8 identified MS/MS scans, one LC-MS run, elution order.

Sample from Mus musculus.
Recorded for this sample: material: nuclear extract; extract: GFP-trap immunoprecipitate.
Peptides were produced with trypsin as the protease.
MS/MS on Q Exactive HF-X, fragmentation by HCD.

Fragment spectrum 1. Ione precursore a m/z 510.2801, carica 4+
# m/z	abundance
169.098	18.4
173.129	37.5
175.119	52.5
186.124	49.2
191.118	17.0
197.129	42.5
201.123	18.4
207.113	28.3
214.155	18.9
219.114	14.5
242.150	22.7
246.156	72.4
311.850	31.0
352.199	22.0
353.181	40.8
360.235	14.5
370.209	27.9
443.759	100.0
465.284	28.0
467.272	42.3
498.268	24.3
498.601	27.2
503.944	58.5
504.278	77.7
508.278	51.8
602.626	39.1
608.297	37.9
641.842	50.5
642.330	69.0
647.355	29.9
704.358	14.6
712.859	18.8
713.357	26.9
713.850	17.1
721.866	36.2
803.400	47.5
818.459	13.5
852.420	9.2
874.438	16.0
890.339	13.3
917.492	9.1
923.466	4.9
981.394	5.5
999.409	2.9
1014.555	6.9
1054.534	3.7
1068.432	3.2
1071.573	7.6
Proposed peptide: QLQLLENQGPEKEEVRK
Certainty: 90%
Alternative assignments: -
Organism: Mus musculus; Neutral mass: 2037.091 Da
Peaks accounted for: 214.155 a2; 242.150 b2; 352.199 b3-H2O; 353.181 b3-NH3; 370.209 b3; 465.284 b4-H2O; 712.859 y12-H2O++; 713.357 y12-NH3++; 721.866 y12++; 917.492 y7; 1014.555 y8; 1071.573 y9

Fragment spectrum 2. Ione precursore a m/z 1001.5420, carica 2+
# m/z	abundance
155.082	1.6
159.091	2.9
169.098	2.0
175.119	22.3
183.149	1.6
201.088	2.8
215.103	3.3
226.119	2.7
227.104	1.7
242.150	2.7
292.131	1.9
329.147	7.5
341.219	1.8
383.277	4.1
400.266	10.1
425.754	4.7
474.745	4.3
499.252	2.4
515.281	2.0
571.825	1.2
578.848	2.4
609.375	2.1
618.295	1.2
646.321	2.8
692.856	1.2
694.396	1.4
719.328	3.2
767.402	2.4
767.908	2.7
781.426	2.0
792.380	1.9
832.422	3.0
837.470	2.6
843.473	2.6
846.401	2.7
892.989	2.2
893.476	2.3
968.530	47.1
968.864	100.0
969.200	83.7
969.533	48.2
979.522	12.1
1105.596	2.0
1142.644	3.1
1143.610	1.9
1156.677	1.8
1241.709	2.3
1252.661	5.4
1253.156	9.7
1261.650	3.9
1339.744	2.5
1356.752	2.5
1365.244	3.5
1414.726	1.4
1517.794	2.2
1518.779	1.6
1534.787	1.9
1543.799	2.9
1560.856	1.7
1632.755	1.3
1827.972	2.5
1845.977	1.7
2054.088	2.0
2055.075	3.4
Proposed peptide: AEQLGFAEVTPVTGASLRR
Certainty: 90%
Alternative assignments: -
Organism: Mus musculus; Neutral mass: 2001.069 Da
Peaks accounted for: 175.119 y1; 201.088 b2; 329.147 b3; 499.252 b5; 578.848 y11++; 646.321 b6; 837.470 y16++; 846.401 b8; 892.989 y17-NH3++; 1156.677 y11; 1339.744 y13-NH3; 1356.752 y13; 1560.856 y15; 1827.972 b18

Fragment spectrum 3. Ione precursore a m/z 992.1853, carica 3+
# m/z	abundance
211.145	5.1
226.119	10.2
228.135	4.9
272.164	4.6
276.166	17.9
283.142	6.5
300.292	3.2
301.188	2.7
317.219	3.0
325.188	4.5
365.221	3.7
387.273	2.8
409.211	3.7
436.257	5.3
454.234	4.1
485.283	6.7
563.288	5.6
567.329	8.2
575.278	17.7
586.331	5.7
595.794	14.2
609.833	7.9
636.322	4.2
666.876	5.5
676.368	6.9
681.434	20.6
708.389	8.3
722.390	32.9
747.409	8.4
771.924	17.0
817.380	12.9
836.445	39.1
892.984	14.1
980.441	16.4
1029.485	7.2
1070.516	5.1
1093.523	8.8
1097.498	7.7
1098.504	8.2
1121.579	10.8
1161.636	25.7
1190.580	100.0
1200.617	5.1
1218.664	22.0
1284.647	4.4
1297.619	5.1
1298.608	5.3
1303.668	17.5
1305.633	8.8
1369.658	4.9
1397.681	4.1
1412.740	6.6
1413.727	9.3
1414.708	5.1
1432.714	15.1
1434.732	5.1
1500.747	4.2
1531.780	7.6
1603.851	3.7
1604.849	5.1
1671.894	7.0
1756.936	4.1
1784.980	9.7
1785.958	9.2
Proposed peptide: AEAAHRILEGLGPQVELPLYNQPSDTR
Certainty: 90%
Alternative assignments: -
Organism: Mus musculus; Neutral mass: 2973.534 Da
Peaks accounted for: 211.145 internal LP; 226.119 internal PQ; 228.135 internal QV; 276.166 y2; 283.142 internal GPQ; 325.188 internal PQV; 575.278 y5; 595.794 y10++; 609.833 b12++; 636.322 b6; 722.390 b14++; 771.924 b15++; 817.380 y7; 836.445 b16++; 892.984 b17++; 980.441 y8; 1093.523 y9; 1161.636 b11; 1190.580 y10; 1218.664 b12; 1303.668 y11; 1414.708 y12-H2O; 1432.714 y12; 1531.780 y13; 1671.894 b16; 1784.980 b17

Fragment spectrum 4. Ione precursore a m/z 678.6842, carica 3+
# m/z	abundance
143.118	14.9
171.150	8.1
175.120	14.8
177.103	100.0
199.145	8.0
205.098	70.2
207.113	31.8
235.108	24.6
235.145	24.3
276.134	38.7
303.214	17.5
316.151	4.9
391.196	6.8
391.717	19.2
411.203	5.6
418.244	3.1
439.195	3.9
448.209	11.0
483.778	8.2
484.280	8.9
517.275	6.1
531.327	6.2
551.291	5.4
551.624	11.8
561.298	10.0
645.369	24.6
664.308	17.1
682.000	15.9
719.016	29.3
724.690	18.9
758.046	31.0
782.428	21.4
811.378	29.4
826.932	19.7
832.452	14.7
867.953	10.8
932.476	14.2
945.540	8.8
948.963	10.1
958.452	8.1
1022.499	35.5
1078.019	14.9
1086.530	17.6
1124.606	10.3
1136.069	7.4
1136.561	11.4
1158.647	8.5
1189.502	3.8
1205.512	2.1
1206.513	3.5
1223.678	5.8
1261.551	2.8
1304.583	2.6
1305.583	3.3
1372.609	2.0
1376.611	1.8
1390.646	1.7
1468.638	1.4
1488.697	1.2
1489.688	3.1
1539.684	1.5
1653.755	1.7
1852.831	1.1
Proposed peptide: GLESIRVTGPGGVFCIGSER
Certainty: 90%
Alternative assignments: -
Organism: Mus musculus; Neutral mass: 2033.031 Da
Peaks accounted for: 143.118 a2; 175.120 y1; 391.196 y3; 561.298 y5; 664.308 y6; 811.378 y7; 867.953 y17++; 932.476 y18++; 1124.606 b12; 1223.678 b13
Looks chimeric with: GFAYVQFEDVRDAEDALHNLDRK, charge 4, m/z 677.83; its peaks: 205.098 b2; 276.134 b3; 303.214 y2; 418.244 y3; 439.195 b4; 531.327 y4; 645.369 y5; 782.428 y6

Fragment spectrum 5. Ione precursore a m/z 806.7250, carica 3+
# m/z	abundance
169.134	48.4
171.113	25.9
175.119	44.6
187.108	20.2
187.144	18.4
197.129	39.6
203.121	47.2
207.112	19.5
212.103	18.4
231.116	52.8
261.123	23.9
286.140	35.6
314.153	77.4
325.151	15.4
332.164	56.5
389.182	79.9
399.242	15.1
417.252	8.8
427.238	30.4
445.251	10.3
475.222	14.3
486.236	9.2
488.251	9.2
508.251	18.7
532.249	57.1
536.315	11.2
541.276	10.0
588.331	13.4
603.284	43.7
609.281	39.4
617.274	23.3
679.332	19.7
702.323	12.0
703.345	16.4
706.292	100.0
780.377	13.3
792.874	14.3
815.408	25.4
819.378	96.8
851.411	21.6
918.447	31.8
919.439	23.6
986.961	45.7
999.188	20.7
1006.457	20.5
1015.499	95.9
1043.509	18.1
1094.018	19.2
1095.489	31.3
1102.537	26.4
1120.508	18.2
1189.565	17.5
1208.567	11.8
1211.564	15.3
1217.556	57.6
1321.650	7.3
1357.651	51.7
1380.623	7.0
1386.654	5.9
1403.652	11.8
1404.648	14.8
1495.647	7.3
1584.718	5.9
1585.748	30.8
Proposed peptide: VMTIPYQPMPASSPVICAGGQDR
Certainty: 99%
Alternative assignments: -
Organism: Mus musculus; Neutral mass: 2417.153 Da
Peaks accounted for: 169.134 internal PV-CO; 175.119 y1; 197.129 internal PV; 203.121 a2; 231.116 b2; 261.123 internal PY; 314.153 b3-H2O; 332.164 b3; 389.182 internal PYQ; 417.252 a4; 427.238 b4-H2O; 445.251 b4; 475.222 y4; 486.236 internal PYQP; 508.251 y10++; 532.249 y5; 603.284 y6; 617.274 internal PYQPM; 679.332 y14++; 706.292 y7; 815.408 b7-H2O; 819.378 y8; 918.447 y9; 1015.499 y10; 1043.509 b9-H2O; 1102.537 y11; 1189.565 y12; 1357.651 y14; 1386.654 b13-NH3; 1585.748 y16

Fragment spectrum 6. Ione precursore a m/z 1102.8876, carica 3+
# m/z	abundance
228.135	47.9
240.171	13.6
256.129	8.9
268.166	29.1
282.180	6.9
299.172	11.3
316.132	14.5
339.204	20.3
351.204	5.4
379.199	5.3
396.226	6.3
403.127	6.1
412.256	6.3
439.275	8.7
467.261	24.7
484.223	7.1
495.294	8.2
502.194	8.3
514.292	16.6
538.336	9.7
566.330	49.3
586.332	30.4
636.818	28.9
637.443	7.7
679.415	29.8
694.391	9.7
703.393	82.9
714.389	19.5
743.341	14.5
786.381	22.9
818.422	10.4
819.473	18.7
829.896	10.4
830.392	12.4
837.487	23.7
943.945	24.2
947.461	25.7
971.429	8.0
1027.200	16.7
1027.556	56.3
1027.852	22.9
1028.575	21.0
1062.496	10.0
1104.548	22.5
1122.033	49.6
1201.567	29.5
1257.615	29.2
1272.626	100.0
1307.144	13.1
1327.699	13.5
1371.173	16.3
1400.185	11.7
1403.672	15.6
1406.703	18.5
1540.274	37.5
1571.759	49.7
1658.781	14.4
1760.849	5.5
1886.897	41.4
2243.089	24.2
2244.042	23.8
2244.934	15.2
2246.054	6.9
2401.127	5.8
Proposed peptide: VQPGIAGAVISAPASTPMSPAMPLDEDPSKLCR
Certainty: 99%
Alternative assignments: -
Neutral mass: 3305.641 Da
Peaks accounted for: 228.135 b2; 256.129 internal SAP; 268.166 internal PGI; 299.172 internal GIAG; 316.132 internal PMS; 339.204 internal PGIA; 396.226 internal QPGI; 467.261 internal PGIAGA; 484.223 internal PMSPA; 495.294 b5; 538.336 a6; 566.330 b6; 636.818 y11++; 694.391 b8; 703.393 y6; 786.381 y14++; 818.422 y7; 829.896 y15++; 830.392 y15++ iso1; 943.945 y17++; 947.461 y8; 1062.496 y9; 1122.033 y21++; 1257.615 y24++; 1272.626 y11; 1307.144 y25++; 1371.173 y27++; 1403.672 y12; 1406.703 y28++; 1540.274 y31++; 1571.759 y14; 1658.781 y15; 1886.897 y17; 2401.127 y23

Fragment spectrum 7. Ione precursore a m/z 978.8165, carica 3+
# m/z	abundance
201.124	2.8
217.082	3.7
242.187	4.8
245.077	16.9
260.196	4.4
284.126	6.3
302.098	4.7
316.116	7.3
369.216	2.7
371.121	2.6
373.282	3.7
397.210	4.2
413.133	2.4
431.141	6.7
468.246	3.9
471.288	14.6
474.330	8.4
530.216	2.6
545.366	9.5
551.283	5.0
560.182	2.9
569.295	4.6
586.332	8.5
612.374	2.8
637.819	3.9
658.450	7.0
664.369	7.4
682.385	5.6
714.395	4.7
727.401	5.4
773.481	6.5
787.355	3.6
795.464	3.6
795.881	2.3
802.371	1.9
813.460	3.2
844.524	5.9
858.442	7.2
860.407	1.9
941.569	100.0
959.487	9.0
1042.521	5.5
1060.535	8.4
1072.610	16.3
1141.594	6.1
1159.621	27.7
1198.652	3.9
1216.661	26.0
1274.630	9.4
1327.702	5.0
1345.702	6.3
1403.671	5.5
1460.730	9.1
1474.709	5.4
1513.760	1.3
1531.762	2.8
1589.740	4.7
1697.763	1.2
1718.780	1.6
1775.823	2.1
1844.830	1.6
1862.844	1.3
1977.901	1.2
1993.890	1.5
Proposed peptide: LKLEQDMTTVDEADEGSMPADIATLLK
Certainty: 99%
Alternative assignments: -
Organism: Mus musculus; Neutral mass: 2933.428 Da
Peaks accounted for: 201.124 internal TV; 217.082 internal DE-CO; 242.187 b2; 245.077 internal DE; 260.196 y2; 284.126 internal PAD; 302.098 internal DEG; 316.116 internal DEA; 373.282 y3; 397.210 internal PADI; 431.141 internal DEAD; 468.246 internal PADIA; 471.288 y9++; 474.330 y4; 545.366 y5; 569.295 internal PADIAT; 612.374 b5; 637.819 b11++; 658.450 y6; 727.401 b6; 773.481 y7; 844.524 y8; 858.442 b7; 941.569 y9; 959.487 b8; 1042.521 b9-H2O; 1060.535 b9; 1072.610 y10; 1141.594 b10-H2O; 1198.652 y12-H2O; 1216.661 y12; 1274.630 b11; 1327.702 y13-H2O; 1345.702 y13; 1403.671 b12; 1460.730 y14; 1474.709 b13; 1513.760 y15-H2O; 1531.762 y15; 1589.740 b14; 1718.780 b15; 1775.823 b16; 1844.830 b17-H2O; 1862.844 b17; 1993.890 b18

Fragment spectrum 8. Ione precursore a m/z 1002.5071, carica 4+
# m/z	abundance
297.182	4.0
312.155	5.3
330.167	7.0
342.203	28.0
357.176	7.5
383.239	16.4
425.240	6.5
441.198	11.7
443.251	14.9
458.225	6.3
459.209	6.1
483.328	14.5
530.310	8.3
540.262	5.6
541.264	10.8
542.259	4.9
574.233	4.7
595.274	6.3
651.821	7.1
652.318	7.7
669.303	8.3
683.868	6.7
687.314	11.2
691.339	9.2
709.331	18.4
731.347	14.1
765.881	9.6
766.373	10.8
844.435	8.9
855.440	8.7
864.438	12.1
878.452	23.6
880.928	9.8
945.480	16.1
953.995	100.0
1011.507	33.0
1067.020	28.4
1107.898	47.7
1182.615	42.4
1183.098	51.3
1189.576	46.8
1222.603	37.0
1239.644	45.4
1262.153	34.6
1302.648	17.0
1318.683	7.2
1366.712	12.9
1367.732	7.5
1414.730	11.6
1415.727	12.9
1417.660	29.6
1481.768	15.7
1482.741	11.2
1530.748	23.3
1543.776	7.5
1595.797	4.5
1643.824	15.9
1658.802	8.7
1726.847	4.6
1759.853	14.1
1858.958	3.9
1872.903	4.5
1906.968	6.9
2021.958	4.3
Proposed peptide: DLLTDEPFSRQDIITLQDPTNLDKFNVSNFFHVK
Certainty: 90%
Alternative assignments: -
Organism: Mus musculus; Neutral mass: 4005.999 Da
Peaks accounted for: 312.155 internal LTD-H2O; 330.167 internal LTD; 342.203 b3; 357.176 internal QDI; 383.239 y3; 425.240 b4-H2O; 443.251 b4; 458.225 internal TLQD; 459.209 internal LTDE; 530.310 y4; 540.262 b5-H2O; 541.264 internal PTNLD; 651.821 b11++; 652.318 b11++ iso1; 669.303 b6-H2O; 683.868 y11++; 687.314 b6; 709.331 b12++; 731.347 internal PFSRQD; 765.881 b13++; 766.373 b7-H2O; 864.438 b15-NH3++; 878.452 y7; 945.480 y16-NH3++; 953.995 y16++; 1011.507 y17++; 1067.020 y18-NH3++; 1182.615 y20++; 1222.603 y31+++; 1302.648 b11; 1366.712 y11; 1417.660 b12; 1481.768 y12; 1530.748 b13; 1643.824 b14; 1726.847 b15-H2O; 1872.903 b32-NH3++; 1906.968 y16